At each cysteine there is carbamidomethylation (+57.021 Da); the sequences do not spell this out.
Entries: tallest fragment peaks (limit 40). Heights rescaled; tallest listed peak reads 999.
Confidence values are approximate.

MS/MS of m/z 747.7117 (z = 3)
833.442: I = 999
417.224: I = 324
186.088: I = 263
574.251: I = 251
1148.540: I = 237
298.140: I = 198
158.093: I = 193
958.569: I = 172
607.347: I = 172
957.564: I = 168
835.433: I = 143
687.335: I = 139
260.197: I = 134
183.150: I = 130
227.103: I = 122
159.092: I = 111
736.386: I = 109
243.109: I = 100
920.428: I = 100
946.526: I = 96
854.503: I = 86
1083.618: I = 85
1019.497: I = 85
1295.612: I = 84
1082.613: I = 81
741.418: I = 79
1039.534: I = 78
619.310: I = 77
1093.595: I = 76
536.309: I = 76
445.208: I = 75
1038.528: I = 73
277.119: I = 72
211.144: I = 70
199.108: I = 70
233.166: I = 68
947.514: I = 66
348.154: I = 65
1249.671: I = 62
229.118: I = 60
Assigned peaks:
260.20,y(2) +IK
536.31,y(4) +FE
607.35,y(5) +A
736.39,y(6) +E
833.44,y(7) +P
417.22,y(7)^2
946.53,y(8) +L
1093.60,y(9) +F
186.09,b(2) +NA
243.11,b(3) +G
920.43,b(8)
1019.50,b(9) +V
1148.54,b(10) +E
1295.61,b(11) +F
158.09,a(2)
183.15,int. LP-28
199.11,int. PE-28
211.14,int. LP
227.10,int. PE
229.12,int. VE
277.12,int. EF
298.14,int. PEA
348.15,int. EAF
445.21,int. PEAF
574.25,int. PEAFE
687.34,int. PEAFEI
159.09,immonium W
Proposed sequence: NAGWTFKDVEFLPEAFEIK (0.99)
PTMs: none
Molecular formula: C107H153N23O30
Backbone bonds with an ion: 11 of 18
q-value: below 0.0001
Protein match: Bacterial bifunctional deaminase-reductase C-terminal domain-containing protein (FRAAL4173, Q0RI56)
Organism: Frankia alni
Neutral mass: 2240.113 Da
Stretches of unproven order: N1-A2, W4-D8, F16-E17, I18-K19
Likely co-fragmented peptide: GEVKDVLLLDVTPLSLGIETK [z=3] - b(7) 741.42, b(8) 854.50, y(9) 957.56, b(10) 1082.61

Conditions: The sample material stems from Frankia alni ACN14a. Protein digestion was performed with trypsin. Spectra from Q Exactive.